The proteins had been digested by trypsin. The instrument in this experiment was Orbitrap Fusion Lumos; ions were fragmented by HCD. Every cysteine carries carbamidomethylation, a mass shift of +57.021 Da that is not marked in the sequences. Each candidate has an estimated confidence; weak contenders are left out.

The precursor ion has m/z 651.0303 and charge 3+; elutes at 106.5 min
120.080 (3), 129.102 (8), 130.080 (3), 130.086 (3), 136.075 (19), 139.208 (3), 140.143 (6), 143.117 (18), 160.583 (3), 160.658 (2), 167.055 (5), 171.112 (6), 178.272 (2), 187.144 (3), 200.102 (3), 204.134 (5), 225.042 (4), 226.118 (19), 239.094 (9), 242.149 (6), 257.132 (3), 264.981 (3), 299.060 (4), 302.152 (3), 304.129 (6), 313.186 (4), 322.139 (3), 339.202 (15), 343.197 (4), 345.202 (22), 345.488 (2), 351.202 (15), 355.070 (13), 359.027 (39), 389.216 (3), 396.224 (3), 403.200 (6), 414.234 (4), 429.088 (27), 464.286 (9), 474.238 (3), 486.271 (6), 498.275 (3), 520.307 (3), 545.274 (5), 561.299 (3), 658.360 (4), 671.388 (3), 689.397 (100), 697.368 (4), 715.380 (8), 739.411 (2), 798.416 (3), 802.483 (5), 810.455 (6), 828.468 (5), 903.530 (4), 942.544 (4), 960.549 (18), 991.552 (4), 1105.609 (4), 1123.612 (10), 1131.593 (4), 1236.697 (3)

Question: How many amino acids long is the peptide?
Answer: 18 residues in total.

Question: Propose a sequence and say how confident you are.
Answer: GLMTLQALYGTIPQIFGK [99%]

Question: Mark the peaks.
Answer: 204.134 (y2), 351.202 (y3), 464.286 (y4), 689.397 (y6), 345.202 (y6²⁺), 802.483 (y7), 903.530 (y8), 960.549 (y9), 1123.612 (y10), 1236.697 (y11), 171.112 (b2), 302.152 (b3), 403.200 (b4), 715.380 (b7), 828.468 (b8), 129.102 (y1-H2O), 130.086 (y1-NH3), 942.544 (y9-H2O), 1105.609 (y10-H2O), 498.275 (b5-H2O), 697.368 (b7-H2O), 810.455 (b8-H2O), 1131.593 (b11-H2O), 143.117 (a2), 200.102 (int(QA)), 226.118 (int(PQ)), 242.149 (int(LQ)), 304.129 (int(YGT-H2O)), 313.186 (int(LQA)), 322.139 (int(YGT)), 339.202 (int(IPQ)), 343.197 (int(TLQ)), 389.216 (int(QIF)), 414.234 (int(TLQA)), 474.238 (int(MTLQ)), 486.271 (int(PQIF)), 120.080 (F immonium), 136.075 (Y immonium)

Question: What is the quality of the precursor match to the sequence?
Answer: Against the calculated m/z of 651.0289, the error is +2.2 ppm.

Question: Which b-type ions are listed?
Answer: b2, b3, b4, b7 and b8.

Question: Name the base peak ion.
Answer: The identity of the m/z 689.397 peak is y6: the last 6 residues (PQIFGK), charge 1+.